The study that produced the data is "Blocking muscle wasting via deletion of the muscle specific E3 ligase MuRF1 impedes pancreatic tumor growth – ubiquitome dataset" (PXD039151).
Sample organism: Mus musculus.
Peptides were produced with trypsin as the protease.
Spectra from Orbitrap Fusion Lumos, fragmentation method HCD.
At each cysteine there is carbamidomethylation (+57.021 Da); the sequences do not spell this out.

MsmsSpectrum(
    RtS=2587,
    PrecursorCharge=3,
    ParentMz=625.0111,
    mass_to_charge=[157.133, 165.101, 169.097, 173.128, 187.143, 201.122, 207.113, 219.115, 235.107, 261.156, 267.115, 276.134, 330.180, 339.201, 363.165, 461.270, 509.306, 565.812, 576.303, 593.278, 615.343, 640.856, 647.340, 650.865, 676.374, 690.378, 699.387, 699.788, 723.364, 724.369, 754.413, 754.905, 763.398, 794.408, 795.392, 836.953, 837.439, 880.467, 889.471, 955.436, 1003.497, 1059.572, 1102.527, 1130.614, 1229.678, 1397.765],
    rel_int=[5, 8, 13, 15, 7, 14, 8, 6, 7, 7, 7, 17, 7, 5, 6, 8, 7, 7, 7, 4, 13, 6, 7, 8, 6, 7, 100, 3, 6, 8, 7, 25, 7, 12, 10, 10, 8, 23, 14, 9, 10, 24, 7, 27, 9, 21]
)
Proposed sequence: ISFQPAVAGIK[+114.0429]ADKADK
Assignment confidence: very strong
Other contenders: none
Modifications: a diglycine remnant of ubiquitin on K11
Monoisotopic mass: 1872.0105 Da
Precursor error: +0.5 ppm
Matched intensity: 76%
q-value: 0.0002
Protein match: Integral membrane protein 2C (Itm2c, Q91VK4)
Taxon: Mus musculus
Order taken from the database: F3-Q4, G9-I10, K14-K17
Ion assignments: 461.270 [y4] | 576.303 [y5] | 647.340 [y6] | 889.471 [y7] | 1059.572 [y9] | 1130.614 [y10] | 565.812 [y10++] | 1229.678 [y11] | 615.343 [y11++] | 650.865 [y12++] | 1397.765 [y13] | 699.387 [y13++] | 836.953 [y15++] | 880.467 [y16++] | 201.122 [b2] | 690.378 [y13-H2O++] | 754.413 [y14-H2O++] | 754.905 [y14-NH3++] | 330.180 [b3-H2O] | 640.856 [b12-NH3++] | 173.128 [a2] | 169.097 [internal PA] | 207.113 [internal SF-CO] | 235.107 [internal SF] | 276.134 [internal FQ] | 339.201 [internal PAVA] | 363.165 [internal SFQ] | 509.306 [internal PAVAGI]